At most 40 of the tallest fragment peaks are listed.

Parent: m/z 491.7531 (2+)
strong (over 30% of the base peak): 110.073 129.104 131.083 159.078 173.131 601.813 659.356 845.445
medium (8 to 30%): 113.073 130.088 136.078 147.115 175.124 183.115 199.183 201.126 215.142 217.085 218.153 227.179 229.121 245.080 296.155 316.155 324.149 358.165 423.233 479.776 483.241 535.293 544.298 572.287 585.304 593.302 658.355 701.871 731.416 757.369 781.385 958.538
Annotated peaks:
| m/z | ion |
|---|---|
| 659.356 | y5 |
| 324.149 | b2 +HW |
| 296.155 | a2 |
| 483.241 | p-NH3^2 |
| 110.073 | immonium H |
Plausible peptides:
  HWNELQR (prob. 60%)

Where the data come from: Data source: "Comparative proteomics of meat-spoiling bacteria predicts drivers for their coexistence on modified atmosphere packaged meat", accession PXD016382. The sample: material: bacterial cells; medium: meat simulation medium; time: exponential growth phase. The digesting enzyme was trypsin. Acquisition details: instrument Q Exactive HF-X, fragmentation HCD.